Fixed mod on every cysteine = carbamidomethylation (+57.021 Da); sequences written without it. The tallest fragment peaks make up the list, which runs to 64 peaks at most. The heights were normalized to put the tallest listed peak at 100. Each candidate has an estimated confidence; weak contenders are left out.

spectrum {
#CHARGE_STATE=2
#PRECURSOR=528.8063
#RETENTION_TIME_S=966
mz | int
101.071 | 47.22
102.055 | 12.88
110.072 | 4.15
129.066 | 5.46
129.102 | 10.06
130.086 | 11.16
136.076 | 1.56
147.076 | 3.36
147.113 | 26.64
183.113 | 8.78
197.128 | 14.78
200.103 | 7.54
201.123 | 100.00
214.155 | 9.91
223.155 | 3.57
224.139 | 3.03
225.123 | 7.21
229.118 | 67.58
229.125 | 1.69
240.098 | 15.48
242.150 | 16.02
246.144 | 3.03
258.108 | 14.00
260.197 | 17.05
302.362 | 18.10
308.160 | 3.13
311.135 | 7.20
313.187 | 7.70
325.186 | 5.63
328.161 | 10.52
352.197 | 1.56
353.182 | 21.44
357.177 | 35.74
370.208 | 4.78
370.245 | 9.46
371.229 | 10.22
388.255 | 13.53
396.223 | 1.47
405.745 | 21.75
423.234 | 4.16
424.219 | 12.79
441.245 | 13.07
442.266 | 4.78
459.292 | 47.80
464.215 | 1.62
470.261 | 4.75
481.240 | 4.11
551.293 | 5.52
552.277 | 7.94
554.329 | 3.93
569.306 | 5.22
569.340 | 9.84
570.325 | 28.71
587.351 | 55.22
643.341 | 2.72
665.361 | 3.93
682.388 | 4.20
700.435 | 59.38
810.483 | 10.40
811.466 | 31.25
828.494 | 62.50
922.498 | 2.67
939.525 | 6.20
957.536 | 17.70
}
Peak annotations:
ion	m/z
immonium Q	101.071
immonium E	102.055
y1-18	129.102
y1-17	130.086
y1	147.113
int QA	200.103
a2	201.123
int QI-28	214.155
b2	229.118
int EQ-18	240.098
int QI	242.150
int EQ	258.108
y2	260.197
int IQA	313.187
int QAQ	328.161
b3	357.177
int QIQ	370.208
y3-18	370.245
y3-17	371.229
y3	388.255
int QIQA	441.245
y4-17	442.266
y4	459.292
b4	470.261
y5-17	570.325
y5	587.351
y6	700.435
y7-17	811.466
y7	828.494
y8-18	939.525
y8	957.536
Putative peptide: VEQIQAQIK
How sure: high, 99%
Intensity explained: 78%
Cleavages seen: 8 of 8
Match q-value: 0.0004
Precursor neutral mass: 1055.598 Da
Residues the ladder does not order: none

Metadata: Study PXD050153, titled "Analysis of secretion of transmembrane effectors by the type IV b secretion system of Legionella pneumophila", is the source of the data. The biological source of the sample is Legionella pneumophila. Enzymatic digestion was performed using trypsin. Spectra were acquired by HCD fragmentation; the instrument was Q Exactive.